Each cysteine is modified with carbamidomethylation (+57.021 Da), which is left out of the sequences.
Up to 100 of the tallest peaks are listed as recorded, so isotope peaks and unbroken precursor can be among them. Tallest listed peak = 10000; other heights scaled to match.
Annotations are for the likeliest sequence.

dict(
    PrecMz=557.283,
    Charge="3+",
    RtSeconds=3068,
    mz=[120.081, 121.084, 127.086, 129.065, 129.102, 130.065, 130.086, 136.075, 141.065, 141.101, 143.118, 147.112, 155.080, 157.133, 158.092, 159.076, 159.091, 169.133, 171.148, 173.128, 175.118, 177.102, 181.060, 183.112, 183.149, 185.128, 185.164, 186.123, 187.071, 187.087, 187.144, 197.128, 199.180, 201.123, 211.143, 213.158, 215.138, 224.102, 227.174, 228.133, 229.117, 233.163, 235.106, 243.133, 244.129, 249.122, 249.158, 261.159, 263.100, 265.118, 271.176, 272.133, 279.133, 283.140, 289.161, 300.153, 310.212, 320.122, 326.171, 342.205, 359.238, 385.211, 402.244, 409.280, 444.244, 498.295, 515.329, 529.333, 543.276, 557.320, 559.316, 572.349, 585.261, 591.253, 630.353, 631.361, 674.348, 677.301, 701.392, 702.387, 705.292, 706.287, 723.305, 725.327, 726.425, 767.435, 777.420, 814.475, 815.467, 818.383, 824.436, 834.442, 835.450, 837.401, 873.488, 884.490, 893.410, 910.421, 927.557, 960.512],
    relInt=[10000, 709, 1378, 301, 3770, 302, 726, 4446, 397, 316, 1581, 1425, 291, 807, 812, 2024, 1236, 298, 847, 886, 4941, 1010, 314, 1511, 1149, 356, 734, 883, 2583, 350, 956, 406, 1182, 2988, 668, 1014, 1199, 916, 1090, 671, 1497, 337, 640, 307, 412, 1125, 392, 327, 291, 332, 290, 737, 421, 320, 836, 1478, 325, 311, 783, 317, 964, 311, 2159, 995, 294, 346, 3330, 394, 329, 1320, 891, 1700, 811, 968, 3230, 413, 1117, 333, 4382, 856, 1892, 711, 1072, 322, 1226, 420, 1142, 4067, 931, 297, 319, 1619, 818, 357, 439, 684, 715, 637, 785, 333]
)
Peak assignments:
| m/z | ion |
|---|---|
| 120.081 | Imm-F |
| 175.118 | y1 |
| 515.329 | y4 |
| 630.353 | y5 |
| 201.123 | a2 |
| 402.244 | y3 |
| 705.292 | b6-H2O |
| 834.442 | y7 |
| 229.117 | b2 |
| 777.420 | y6 |
| 723.305 | b6 |
| 591.253 | b5-H2O |
| 289.161 | y2 |
| 835.450 | y7+i |
| 158.092 | y1-NH3 |
| 272.133 | y2-NH3 |
| 893.410 | b8 |
| 121.084 | Imm-F+i |
| 631.361 | y5+i |
| 320.122 | GFD internal |
| 818.383 | b7-H2O |
Assignment: EVQHDNLGFDLLNR, secure
PTMs: none | Calculated monoisotopic mass: 1668.8220 Da | Cleavages seen: 9 of 13 | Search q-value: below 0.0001 | From protein: Translation initiation factor IF-3 (PTTT1_LOCUS55343, A0A8J9X9N0) | Order taken from the database: E1-V2, Q3-N6

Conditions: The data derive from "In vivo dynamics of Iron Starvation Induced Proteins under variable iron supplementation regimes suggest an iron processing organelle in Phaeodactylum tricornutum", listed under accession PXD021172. The sample was obtained from Phaeodactylum tricornutum. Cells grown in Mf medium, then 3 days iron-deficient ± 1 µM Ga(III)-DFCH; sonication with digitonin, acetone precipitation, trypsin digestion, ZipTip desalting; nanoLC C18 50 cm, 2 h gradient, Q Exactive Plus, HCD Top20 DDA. Experimental condition: material: cells. Digest: trypsin. The measurements were made on Q Exactive Plus.